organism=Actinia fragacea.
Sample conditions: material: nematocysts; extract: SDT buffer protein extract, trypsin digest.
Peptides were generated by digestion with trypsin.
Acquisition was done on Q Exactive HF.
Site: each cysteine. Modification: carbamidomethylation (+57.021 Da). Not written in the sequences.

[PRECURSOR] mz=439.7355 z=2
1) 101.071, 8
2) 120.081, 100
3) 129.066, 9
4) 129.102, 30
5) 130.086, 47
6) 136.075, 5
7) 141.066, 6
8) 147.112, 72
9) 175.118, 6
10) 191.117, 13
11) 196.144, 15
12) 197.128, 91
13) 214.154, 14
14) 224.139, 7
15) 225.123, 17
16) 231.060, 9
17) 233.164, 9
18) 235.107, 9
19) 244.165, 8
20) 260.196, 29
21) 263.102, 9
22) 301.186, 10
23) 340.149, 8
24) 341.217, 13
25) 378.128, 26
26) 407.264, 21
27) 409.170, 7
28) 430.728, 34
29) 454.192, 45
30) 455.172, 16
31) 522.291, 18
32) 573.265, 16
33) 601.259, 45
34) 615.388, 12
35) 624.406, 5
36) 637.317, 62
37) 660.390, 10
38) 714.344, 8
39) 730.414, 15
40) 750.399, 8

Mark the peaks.
m/z 101.071: a1
m/z 120.081: imm. F
m/z 129.102: y1-H2O
m/z 130.086: y1-NH3
m/z 147.112: y1
m/z 214.154: a2
m/z 224.139: b2-H2O
m/z 225.123: b2-NH3
m/z 231.060: int(DD)
m/z 235.107: int(DF-CO)
m/z 260.196: y2
m/z 263.102: int(DF)
m/z 340.149: b3-NH3
m/z 378.128: int(DDF)
m/z 407.264: y3
m/z 430.728: precursor-H2O 2+
m/z 454.192: b4-H2O
m/z 455.172: b4-NH3
m/z 522.291: y4
m/z 601.259: b5-H2O
m/z 637.317: y5
m/z 714.344: b6-H2O
m/z 750.399: y6

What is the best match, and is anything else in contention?
1. QLDDFIK, probability 99%